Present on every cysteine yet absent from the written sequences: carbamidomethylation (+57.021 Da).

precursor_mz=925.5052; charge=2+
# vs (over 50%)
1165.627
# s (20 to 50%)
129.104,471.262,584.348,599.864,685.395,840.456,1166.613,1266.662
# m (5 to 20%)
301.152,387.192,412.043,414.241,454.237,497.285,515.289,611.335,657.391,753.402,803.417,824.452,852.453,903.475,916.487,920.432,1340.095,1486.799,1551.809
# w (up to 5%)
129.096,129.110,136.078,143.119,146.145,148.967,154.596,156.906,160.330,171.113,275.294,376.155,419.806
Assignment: GIKGDITPLMAAANGGHVK - confident, 99%
Elemental formula: C80H136N24O24S | Calculated monoisotopic mass: 1848.9880 Da | Organism: Homo sapiens | Precursor neutral mass: 1848.996 Da
Identified fragments: y1-H2O (129.104) | a2 (143.119) | b2 (171.113) | internal-KGD (301.152) | internal-GDIT (387.192) | internal-IKGD (414.241) | b5-NH3 (454.237) | b5 (471.262) | y5 (497.285) | b6 (584.348) | y6 (611.335) | b7 (685.395) | y8 (753.402) | y9 (824.452) | y17++ (840.456) | b18++ (852.453) | precursor-H2O++ (916.487) | y12 (1165.627) | y13 (1266.662) | y16 (1551.809)

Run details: Origin (species): Homo sapiens. Proteins were subjected to digestion with trypsin. Fragmentation = HCD.